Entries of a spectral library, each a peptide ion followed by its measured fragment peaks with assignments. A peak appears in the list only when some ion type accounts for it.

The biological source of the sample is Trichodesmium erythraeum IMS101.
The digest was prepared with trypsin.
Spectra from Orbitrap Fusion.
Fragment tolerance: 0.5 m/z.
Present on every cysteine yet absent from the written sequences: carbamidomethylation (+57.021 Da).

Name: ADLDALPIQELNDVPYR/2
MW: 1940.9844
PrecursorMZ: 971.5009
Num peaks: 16
300.19 174 b3
415.08 261 b4
435.20 449 y3
436.28 132 y3 13C
468.17 138 b5-H2O
486.13 184 b5
534.30 380 y4
535.30 166 y4 13C
571.24 113 a6
672.31 121 y11^2
763.41 99 y6
1005.39 95 y8
1133.48 149 y9
1134.54 108 y9 13C
1343.64 999 y11
1344.66 704 y11 13C
P(correct): 99%

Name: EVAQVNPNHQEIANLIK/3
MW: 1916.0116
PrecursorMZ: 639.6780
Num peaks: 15
147.12 206 y1
201.16 999 a2
229.13 243 b2
260.25 189 y2
282.11 263 b3-H2O
410.17 227 b4-H2O
533.28 338 y9^2
558.33 183 y5
671.41 168 y6
695.84 246 y12^2
745.34 203 y13^2
800.47 309 y7
928.53 181 y8
1065.57 171 y9
1276.69 180 y11
P(correct): 99%

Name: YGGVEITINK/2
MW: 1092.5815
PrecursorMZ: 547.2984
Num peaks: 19
147.05 402 y1
193.09 261 a2
221.10 593 b2
243.18 213 y2-H2O
244.09 283 y2-NH3
261.11 740 y2
278.13 999 b3
349.21 357 a4
374.23 408 y3
475.26 643 y4
488.15 209 b5-H2O
588.32 840 y5
589.31 401 y5 13C
717.41 816 y6
718.43 367 y6 13C
816.45 243 y7
873.45 370 y8
930.50 798 y9
931.50 348 y9 13C
P(correct): 99%

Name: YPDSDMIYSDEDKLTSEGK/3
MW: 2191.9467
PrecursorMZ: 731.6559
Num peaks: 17
136.10 999 Imm-Y
204.13 313 y2
318.17 269 y6^2
420.18 320 y4
521.23 583 y5
634.26 723 y6
659.19 259 b11^2
677.42 495 y18^3 or y12-H2O^2
686.31 414 y12^2
709.25 332 b6
762.41 336 y7
877.44 293 y8
967.39 300 b8-H2O or y17^2
1121.53 296 y10
1208.48 517 y11
1371.61 596 y12
1372.58 510 y12 13C
P(correct): 99%

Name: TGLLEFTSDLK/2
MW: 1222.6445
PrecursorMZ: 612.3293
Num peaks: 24
129.18 78 y1-H2O
131.15 70 a2
147.15 142 y1
159.13 344 b2
243.17 192 y2-NH3
260.24 408 y2
272.16 762 b3
356.17 80 y6^2
357.21 108 a4 or y3-H2O
375.25 145 y3
385.28 74 b4
462.25 267 y4
546.25 68 y5-NH3
563.30 428 y5
564.25 159 y5 13C
693.33 127 y6-NH3
710.36 879 y6
711.36 221 y6 13C
821.38 295 y7-H2O
839.42 999 y7
840.36 407 y7 13C
952.47 738 y8
953.45 304 y8 13C
1065.57 81 y9
P(correct): 99%